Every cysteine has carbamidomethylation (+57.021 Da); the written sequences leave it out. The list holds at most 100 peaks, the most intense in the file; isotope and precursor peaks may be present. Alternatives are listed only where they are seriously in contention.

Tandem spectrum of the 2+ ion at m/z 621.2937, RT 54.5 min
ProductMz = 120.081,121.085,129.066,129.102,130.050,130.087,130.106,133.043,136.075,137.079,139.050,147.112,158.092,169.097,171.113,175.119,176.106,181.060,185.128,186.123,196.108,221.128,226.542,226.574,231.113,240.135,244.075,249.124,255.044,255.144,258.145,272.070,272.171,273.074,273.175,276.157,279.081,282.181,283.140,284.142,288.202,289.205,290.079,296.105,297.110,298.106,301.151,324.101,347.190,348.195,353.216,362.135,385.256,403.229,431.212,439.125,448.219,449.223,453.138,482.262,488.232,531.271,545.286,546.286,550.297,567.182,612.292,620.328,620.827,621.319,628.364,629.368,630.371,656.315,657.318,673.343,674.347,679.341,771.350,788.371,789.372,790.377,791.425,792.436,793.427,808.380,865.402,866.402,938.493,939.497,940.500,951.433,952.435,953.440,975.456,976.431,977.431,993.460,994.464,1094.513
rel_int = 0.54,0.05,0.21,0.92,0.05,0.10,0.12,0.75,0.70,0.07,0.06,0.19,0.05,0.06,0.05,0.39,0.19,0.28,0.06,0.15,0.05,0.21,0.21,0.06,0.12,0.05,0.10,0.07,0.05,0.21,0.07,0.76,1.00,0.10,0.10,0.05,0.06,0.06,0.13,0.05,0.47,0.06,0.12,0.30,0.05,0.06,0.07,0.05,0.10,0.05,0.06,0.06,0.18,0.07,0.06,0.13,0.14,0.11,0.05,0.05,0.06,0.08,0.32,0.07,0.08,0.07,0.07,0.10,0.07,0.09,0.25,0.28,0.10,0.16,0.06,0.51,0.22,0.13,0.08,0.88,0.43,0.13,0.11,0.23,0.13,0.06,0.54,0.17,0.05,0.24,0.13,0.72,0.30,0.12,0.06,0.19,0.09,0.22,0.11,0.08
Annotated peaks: 120.081 Imm-F, 121.085 Imm-F iso1, 158.092 y1-NH3+, 175.119 y1+, 221.128 a2+, 231.113 b2-H2O+, 249.124 b2+, 288.202 y2+, 289.205 y2+ iso1, 403.229 y3+, 488.232 y8-H2O++, 550.297 y4+, 612.292 p-H2O++, 679.341 y5+, 808.380 y6+, 865.402 y7+, 866.402 y7+ iso1, 975.456 y8-H2O+, 976.431 y8-NH3+, 977.431 y8-NH3+ iso1, 993.460 y8+, 994.464 y8+ iso1, 1094.513 y9+
Best match: FTQGEEFDLR
Probability correct: 99%
Modifications: none; Theoretical neutral mass: 1240.5724 Da; Precursor error: +0.3 ppm; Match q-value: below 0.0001; Protein's organism: Fervidobacterium pennivorans; Measured neutral mass: 1240.573 Da

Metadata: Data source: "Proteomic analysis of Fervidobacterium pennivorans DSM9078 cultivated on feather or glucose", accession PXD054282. The biological material was derived from Fervidobacterium pennivorans DSM 9078. The sample: strain: DSM 9078; genome: CP003260. Peptides were generated by digestion with trypsin. Instrument = Orbitrap Exploris 480.